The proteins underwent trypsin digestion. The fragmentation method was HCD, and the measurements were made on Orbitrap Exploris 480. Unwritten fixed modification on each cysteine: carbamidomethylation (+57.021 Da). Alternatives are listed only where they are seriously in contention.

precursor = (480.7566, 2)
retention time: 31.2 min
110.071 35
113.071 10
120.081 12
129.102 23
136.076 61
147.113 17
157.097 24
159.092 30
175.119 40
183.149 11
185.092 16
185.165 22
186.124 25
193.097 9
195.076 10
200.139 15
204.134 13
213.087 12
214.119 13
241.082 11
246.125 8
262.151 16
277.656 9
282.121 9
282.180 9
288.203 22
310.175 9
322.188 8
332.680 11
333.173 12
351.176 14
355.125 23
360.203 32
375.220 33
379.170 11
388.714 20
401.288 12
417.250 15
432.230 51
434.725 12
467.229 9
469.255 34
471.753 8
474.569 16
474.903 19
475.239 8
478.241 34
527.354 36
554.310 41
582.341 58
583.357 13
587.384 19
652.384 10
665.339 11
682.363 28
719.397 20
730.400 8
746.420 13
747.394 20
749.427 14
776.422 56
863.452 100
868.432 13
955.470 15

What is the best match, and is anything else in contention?
- PSGHLFFR (confidence 99%)

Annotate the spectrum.
110.071 = H immonium, 120.081 = F immonium, 157.097 = a2, 175.119 = y1, 185.092 = b2, 214.119 = a3, 282.121 = SGH internal, 322.188 = y2, 351.176 = a4, 360.203 = y5(2+), 379.170 = b4, 388.714 = y6(2+), 432.230 = y7(2+), 469.255 = y3, 471.753 = precursor-18(2+), 582.341 = y4, 719.397 = y5, 776.422 = y6, 863.452 = y7